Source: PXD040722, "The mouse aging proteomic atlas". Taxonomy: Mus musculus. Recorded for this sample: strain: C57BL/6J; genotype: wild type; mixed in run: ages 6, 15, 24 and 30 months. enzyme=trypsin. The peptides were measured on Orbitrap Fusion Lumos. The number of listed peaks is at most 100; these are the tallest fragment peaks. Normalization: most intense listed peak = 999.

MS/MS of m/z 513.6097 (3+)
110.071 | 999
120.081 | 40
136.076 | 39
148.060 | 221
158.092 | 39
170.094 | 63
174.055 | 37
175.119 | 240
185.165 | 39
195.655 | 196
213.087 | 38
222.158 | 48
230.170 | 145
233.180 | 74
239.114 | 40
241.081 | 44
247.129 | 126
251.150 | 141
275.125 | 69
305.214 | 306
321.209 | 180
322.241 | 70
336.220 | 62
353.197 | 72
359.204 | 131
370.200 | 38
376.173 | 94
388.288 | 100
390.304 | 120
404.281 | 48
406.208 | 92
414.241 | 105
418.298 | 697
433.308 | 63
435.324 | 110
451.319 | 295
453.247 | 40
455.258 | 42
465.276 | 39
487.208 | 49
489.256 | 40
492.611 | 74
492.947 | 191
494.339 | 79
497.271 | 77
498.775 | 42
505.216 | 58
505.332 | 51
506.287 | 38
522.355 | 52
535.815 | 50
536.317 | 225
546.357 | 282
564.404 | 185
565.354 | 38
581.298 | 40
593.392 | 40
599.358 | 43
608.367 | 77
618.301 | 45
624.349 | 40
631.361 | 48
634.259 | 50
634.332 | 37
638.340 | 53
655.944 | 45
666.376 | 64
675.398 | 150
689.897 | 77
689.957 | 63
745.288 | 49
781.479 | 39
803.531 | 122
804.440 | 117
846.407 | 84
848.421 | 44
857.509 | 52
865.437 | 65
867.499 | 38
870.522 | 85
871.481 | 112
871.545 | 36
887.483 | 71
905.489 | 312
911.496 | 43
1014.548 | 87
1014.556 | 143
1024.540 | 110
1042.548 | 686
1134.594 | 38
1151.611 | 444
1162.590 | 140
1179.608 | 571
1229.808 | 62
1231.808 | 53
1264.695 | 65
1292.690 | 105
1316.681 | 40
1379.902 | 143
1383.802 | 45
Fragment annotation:
m/z 148.060: y1 +E
m/z 247.129: y2 +V
m/z 497.271: y4 +HL
m/z 634.332: y5 +H
m/z 418.298: b1 +[+304.2071]-I
m/z 546.357: b2 +Q
m/z 675.398: b3 +E
m/z 804.440: b4 +E
m/z 905.489: b5 +T
m/z 1042.548: b6 +H
m/z 1179.608: b7 +H
m/z 1292.690: b8 +L
m/z 846.407: y7-H2O
m/z 887.483: b5-H2O
m/z 1024.540: b6-H2O
m/z 1162.590: b7-NH3
m/z 581.298: b7-H2O^2
m/z 638.340: b8-NH3^2
m/z 390.304: a1
m/z 1014.556: a6
m/z 1151.611: a7
m/z 1264.695: a8
m/z 239.114: int. TH
m/z 251.150: int. HL
m/z 275.125: int. HH
m/z 376.173: int. THH
m/z 489.256: int. THHL
m/z 505.216: int. ETHH
m/z 110.071: imm(H)
m/z 305.214: intact tag
Putative peptide: [+304.2071]-IQEETHHLVE
Chance of being right: 99%
Monoisotopic mass: 1537.8061 Da
Precursor mass error: +0.8 ppm
Measured neutral mass: 1537.807 Da